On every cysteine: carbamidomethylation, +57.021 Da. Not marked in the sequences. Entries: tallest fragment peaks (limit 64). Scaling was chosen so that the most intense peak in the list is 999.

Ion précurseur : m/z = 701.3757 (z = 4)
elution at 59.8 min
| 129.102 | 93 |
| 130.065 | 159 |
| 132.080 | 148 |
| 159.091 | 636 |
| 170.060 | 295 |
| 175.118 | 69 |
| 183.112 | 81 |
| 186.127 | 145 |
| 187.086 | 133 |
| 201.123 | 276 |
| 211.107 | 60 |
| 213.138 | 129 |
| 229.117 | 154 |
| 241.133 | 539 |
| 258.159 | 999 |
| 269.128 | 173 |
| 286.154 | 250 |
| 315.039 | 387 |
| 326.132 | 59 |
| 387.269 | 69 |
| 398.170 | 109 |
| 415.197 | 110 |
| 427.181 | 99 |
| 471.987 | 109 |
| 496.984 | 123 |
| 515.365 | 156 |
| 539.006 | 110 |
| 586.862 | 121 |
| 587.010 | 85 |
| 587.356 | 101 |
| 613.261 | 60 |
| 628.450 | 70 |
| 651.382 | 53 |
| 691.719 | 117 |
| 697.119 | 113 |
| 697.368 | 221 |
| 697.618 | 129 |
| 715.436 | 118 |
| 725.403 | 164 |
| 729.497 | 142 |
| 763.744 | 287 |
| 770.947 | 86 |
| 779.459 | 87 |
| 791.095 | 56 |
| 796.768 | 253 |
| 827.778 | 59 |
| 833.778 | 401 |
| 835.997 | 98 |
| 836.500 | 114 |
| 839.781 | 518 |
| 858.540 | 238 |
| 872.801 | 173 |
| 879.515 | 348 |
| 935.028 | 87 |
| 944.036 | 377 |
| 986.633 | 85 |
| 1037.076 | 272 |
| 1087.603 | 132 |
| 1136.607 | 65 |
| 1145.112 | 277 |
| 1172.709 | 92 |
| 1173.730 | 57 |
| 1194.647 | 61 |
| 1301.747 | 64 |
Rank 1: WVEVDTWESLQKEWKETLKVLR [secure]
Molecular formula: C130H200N32O37
Calculated mass: 2801.4752 Da
Explained intensity: 67%
Cleavages seen: 19 of 21
Protein: Nicotinamide/nicotinic acid mononucleotide adenylyltransferase 1 (NMNAT1, Q9HAN9)
Precursor neutral mass: 2801.474 Da
Order not fixed by the main ion series: Q11-K12, V20-L21
Matched peaks:
y1	175.118
y3	387.269
y4	515.365
y5	628.450
y6	729.497
y7	858.540
y8	986.633
y9	1172.709
y9^2+	586.862
y10	1301.747
y10^2+	651.382
y12^2+	779.459
y13^2+	835.997
y14^2+	879.515
y15^2+	944.036
y16^2+	1037.076
y16^3+	691.719
y17^2+	1087.603
y17^3+	725.403
y18^2+	1145.112
y18^3+	763.744
y19^2+	1194.647
y19^3+	796.768
y20^3+	839.781
y21^3+	872.801
b2	286.154
b3	415.197
y12-NH3^2+	770.947
y15-H2O^2+	935.028
y18-NH3^2+	1136.607
a2	258.159
precursor-NH3^4+	697.119
internal SL-H2O	183.112
internal SL	201.123
internal VE-H2O	211.107
internal VE	229.117
immonium W	159.091
precursor-NH3^4+ isotope	697.368
precursor-NH3^4+ 2nd isotope	697.618
y13^2+ isotope	836.500

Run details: This one is from Homo sapiens. Enzyme used for proteolysis: trypsin. The peptide ions were fragmented by HCD.